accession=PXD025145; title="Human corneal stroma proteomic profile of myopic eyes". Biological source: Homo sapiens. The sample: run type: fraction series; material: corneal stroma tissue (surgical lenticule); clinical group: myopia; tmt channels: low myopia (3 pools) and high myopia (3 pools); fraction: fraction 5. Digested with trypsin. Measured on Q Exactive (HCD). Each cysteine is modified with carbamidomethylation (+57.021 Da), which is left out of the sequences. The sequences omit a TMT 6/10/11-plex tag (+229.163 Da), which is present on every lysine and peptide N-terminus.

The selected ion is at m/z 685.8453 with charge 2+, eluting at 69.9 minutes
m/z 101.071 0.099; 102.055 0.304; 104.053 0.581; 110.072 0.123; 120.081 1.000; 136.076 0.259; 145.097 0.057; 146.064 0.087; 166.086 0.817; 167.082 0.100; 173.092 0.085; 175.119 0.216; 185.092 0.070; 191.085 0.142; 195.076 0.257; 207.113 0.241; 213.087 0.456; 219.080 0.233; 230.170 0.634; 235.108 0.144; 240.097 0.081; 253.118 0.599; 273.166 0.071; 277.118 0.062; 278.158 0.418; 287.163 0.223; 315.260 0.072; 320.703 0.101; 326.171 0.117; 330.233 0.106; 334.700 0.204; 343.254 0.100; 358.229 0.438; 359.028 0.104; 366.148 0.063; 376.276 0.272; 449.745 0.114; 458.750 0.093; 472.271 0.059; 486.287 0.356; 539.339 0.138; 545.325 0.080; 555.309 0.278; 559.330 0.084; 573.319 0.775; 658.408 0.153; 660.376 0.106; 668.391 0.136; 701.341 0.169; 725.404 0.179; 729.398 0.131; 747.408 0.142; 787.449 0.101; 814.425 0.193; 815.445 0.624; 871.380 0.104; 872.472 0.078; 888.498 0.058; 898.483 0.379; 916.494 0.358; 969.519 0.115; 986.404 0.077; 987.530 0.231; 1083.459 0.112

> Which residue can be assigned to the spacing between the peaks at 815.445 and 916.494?
The gap comes to 101.049. The residue that fits is threonine (T), residue mass 101.048.

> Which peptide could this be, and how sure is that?
QQSLETAMSF (confidence 0.99)

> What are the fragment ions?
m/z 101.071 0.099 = imm Q; 102.055 0.304 = imm E; 104.053 0.581 = imm M; 110.072 0.123 = ?; 120.081 1.000 = imm F; 136.076 0.259 = ?; 145.097 0.057 = internal-TA-28; 146.064 0.087 = ?; 166.086 0.817 = y1; 167.082 0.100 = ?; 173.092 0.085 = internal-TA; 175.119 0.216 = ?; 185.092 0.070 = ?; 191.085 0.142 = internal-MS-28; 195.076 0.257 = ?; 207.113 0.241 = ?; 213.087 0.456 = ?; 219.080 0.233 = internal-MS; 230.170 0.634 = cleaved tag; 235.108 0.144 = y2-18; 240.097 0.081 = ?; 253.118 0.599 = y2; 273.166 0.071 = ?; 277.118 0.062 = ?; 278.158 0.418 = ?; 287.163 0.223 = ?; 315.260 0.072 = ?; 320.703 0.101 = ?; 326.171 0.117 = ?; 330.233 0.106 = a1; 334.700 0.204 = ?; 343.254 0.100 = ?; 358.229 0.438 = b1; 359.028 0.104 = ?; 366.148 0.063 = y3-18; 376.276 0.272 = ?; 449.745 0.114 = ?; 458.750 0.093 = ?; 472.271 0.059 = ?; 486.287 0.356 = b2; 539.339 0.138 = ?; 545.325 0.080 = a3; 555.309 0.278 = b3-18; 559.330 0.084 = ?; 573.319 0.775 = b3; 658.408 0.153 = ?; 660.376 0.106 = ?; 668.391 0.136 = b4-18; 701.341 0.169 = ?; 725.404 0.179 = ?; 729.398 0.131 = ?; 747.408 0.142 = ?; 787.449 0.101 = a5; 814.425 0.193 = ?; 815.445 0.624 = b5; 871.380 0.104 = ?; 872.472 0.078 = ?; 888.498 0.058 = a6; 898.483 0.379 = b6-18; 916.494 0.358 = b6; 969.519 0.115 = b7-18; 986.404 0.077 = ?; 987.530 0.231 = b7; 1083.459 0.112 = ?